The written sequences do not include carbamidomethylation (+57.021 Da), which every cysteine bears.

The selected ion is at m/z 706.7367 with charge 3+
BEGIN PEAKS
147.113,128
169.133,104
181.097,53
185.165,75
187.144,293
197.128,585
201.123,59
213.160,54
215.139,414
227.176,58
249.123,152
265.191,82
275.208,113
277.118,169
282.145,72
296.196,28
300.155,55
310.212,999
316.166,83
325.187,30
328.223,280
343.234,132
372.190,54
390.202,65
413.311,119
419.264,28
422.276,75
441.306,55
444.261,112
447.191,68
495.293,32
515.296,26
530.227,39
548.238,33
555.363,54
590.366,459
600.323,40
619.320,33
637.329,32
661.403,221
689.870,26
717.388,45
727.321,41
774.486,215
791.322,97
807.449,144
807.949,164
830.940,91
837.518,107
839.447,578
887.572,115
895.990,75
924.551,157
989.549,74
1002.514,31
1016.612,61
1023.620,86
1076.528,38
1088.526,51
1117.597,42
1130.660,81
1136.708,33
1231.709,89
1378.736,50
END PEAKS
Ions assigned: y1 at 147.113; a2 at 187.144; b2-H2O at 197.128; b2 at 215.139; int LI at 227.176; y2 at 275.208; int PTT-H2O at 282.145; int PTT at 300.155; b3-H2O at 310.212; int PAF at 316.166; b3 at 328.223; a4 at 413.311; y3 at 422.276; b4 at 441.306; int PAFK at 444.261; int PTTM(ox) at 447.191; int PTTM(ox)T at 548.238; y5 at 590.366; y6 at 661.403; y12^2+ at 689.870; y7 at 774.486; y15-CH4SO^2+ at 807.449; y15-CH4SO^2+ isotope at 807.949; y15-NH3^2+ at 830.940; y15^2+ at 839.447; y8 at 887.572; y16^2+ at 895.990; y9 at 1016.612; y10 at 1130.660; y11 at 1231.709; y12 at 1378.736
Rank 1: ITLIPTTM(ox)TNELLAPAFKK
Reliability: 99%
Other candidates: nothing close
Modifications: oxidation on M8; Chemical formula: C97H164N22O28S; Precursor mass error: +3.6 ppm; Matched intensity: 73%; Bond coverage: 14 of 18; Residues whose order the peaks leave open: I1-T2, P5-T7, P15-A16

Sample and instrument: Digestion protease: trypsin. Instrument | Q Exactive HF.